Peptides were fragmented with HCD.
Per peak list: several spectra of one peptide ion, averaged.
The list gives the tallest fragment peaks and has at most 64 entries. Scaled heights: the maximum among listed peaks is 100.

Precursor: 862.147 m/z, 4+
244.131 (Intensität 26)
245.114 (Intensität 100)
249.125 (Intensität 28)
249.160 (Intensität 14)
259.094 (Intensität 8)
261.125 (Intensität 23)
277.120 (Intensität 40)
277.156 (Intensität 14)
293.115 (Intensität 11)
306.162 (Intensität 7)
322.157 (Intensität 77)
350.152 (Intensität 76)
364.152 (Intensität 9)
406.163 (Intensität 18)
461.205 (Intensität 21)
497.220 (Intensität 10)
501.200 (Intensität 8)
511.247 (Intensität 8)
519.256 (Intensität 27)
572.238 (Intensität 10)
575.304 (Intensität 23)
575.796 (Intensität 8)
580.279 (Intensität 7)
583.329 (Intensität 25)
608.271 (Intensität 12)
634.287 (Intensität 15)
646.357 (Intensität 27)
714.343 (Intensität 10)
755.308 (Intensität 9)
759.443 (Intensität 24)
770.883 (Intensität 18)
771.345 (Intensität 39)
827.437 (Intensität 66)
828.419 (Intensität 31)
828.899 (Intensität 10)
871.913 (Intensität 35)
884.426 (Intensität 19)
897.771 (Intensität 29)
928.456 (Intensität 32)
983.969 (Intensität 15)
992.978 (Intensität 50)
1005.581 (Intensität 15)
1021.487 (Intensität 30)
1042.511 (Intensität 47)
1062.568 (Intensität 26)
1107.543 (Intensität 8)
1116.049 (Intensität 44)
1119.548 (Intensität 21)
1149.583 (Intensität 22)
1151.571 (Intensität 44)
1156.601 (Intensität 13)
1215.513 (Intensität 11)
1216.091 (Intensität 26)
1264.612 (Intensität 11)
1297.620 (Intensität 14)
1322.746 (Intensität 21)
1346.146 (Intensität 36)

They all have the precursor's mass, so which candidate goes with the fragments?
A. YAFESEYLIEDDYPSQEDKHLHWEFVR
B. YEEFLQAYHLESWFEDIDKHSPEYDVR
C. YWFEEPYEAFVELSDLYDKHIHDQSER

Chosen: C (YWFEEPYEAFVELSDLYDKHIHDQSER).

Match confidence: 99%
Interpreted peaks: 244.131 internal-DK, 249.125 internal-FE-CO, 249.160 internal-LY-CO, 259.094 internal-EE, 261.125 internal-PY, 277.120 internal-FE, 277.156 internal-LY, 293.115 internal-YE, 322.157 a2, 350.152 b2, 364.152 internal-YEA, 406.163 internal-FEE, 461.205 internal-PYEA, 497.220 b3, 511.247 y8^2, 519.256 y4, 608.271 internal-PYEAF, 634.287 y5, 714.343 y11^2, 755.308 b5, 770.883 y12^2, 771.345 y6, 871.913 y14^2, 884.426 y7, 897.771 y22^3, 928.456 y15^2, 983.969 y16-H2O^2, 992.978 y16^2, 1021.487 y8, 1042.511 y17^2, 1107.543 y18-NH3^2, 1116.049 y18^2, 1149.583 y9, 1151.571 y19^2, 1215.513 b9, 1216.091 y20^2, 1264.612 y10, 1297.620 y21^2, 1346.146 y22^2